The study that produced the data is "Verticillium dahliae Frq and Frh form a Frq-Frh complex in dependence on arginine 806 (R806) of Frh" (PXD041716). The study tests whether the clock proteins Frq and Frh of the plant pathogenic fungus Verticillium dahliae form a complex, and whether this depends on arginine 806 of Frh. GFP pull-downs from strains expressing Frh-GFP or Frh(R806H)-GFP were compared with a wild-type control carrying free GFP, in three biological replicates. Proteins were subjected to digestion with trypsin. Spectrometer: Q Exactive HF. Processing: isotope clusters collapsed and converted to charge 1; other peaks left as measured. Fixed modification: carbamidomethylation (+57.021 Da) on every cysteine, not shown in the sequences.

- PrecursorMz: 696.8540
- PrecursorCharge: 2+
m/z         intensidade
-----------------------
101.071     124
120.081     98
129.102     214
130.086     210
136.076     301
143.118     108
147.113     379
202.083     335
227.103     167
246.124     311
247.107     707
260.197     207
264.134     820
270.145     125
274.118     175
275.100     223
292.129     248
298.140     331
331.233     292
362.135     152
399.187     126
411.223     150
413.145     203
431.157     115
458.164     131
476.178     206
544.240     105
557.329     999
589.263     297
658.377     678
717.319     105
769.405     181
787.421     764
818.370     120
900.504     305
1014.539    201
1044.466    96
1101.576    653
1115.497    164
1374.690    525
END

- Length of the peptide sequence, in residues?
  12 residues long.

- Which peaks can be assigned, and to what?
  147.113 → y1 +K
260.197 → y2 +L
331.233 → y3 +A
557.329 → y5 +PE
658.377 → y6 +T
787.421 → y7 +E
900.504 → y8 +L
1014.539 → y9 +N
1101.576 → y10 +S
292.129 → b2 +QY
129.102 → y1-18
130.086 → y1-17
769.405 → y7-18
274.118 → b2-18
275.100 → b2-17
362.135 → b3-17
476.178 → b4-17
589.263 → b5-17
717.319 → b6-18
818.370 → b7-18
1044.466 → b9-18
1115.497 → b10-18
101.071 → a1
264.134 → a2
202.083 → int SN
227.103 → int PE
298.140 → int PEA
399.187 → int TPEA
411.223 → int PEAL
136.076 → imm Y

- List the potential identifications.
  - QYSNLETPEALK: almost certain

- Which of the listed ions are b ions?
  b2.

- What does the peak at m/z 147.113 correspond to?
  The peak at m/z 147.113 comes from y1, that is, the last residue (K), charge 1+.

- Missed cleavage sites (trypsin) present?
  Count: 0.